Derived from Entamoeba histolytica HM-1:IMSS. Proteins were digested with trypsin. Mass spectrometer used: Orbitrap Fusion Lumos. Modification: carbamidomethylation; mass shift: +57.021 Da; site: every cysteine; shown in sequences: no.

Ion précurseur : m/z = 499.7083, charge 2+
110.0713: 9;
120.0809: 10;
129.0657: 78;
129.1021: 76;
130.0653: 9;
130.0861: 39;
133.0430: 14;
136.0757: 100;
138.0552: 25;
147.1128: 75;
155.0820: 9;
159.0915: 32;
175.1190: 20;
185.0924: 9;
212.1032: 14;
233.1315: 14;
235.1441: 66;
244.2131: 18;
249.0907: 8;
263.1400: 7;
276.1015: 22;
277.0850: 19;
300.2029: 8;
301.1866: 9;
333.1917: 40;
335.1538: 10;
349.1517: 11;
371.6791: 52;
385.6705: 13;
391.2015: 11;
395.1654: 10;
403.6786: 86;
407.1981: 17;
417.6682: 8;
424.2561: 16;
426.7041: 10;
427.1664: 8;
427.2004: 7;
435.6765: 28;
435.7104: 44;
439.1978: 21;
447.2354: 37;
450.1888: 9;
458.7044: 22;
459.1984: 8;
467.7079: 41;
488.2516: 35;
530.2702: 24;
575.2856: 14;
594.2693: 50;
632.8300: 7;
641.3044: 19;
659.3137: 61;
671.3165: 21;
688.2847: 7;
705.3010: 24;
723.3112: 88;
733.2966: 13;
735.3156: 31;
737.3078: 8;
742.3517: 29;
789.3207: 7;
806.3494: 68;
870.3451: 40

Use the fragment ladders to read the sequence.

Precursor: m/z 499.7083; charge: 2+; neutral mass: 997.402 Da.

y series, read from the C-terminus, beginning at water plus a proton (19.018):
y1 147.1128: +128.0950 = K
y2 333.1917: +186.0789 = W
y3 447.2354: +114.0437 = N
y4 594.2693: +147.0339 = M(+15.99)
y5 723.3112: +129.0419 = E
y6 870.3451: +147.0339 = M(+15.99)
From the end of the y ladder to the whole peptide (MH+): 128.06 = possibly Q, or A + G (order not shown)

Series: b; read from: N-terminus; start: a proton (1.007):
b(n) 129.0657: +128.0584 = possibly Q, or A + G (order not shown)
b(n) 276.1015: +147.0358 = M(+15.99)

Partial sequence: (128.0584 Da)M(ox)EM(ox)NWK.

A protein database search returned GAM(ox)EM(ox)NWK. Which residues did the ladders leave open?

Gap 128.0584 -> GA (128.059)
The peptide's calculated mass is 997.400 Da.

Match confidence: almost certain
Ions assigned:
- 129.0657: b2
- 129.1021: y1-H2O
- 130.0861: y1-NH3
- 147.1128: y1
- 159.0915: imm(W)
- 212.1032: b3-CH4SO
- 276.1015: b3
- 333.1917: y2
- 403.6786: y6-CH4SO²⁺
- 427.1664: y6-NH3²⁺
- 435.6765: y6²⁺
- 447.2354: y3
- 467.7079: prec-CH4SO²⁺
- 530.2702: y4-CH4SO
- 594.2693: y4
- 659.3137: y5-CH4SO
- 705.3010: y5-H2O
- 723.3112: y5
- 806.3494: y6-CH4SO
- 870.3451: y6
Further peaks fit a co-eluting peptide: YVCSPPM(ox)K, 2+, precursor 499.23. Ions: b2 263.1400, y3 391.2015, y4 488.2516, y5 575.2856, y6 735.3156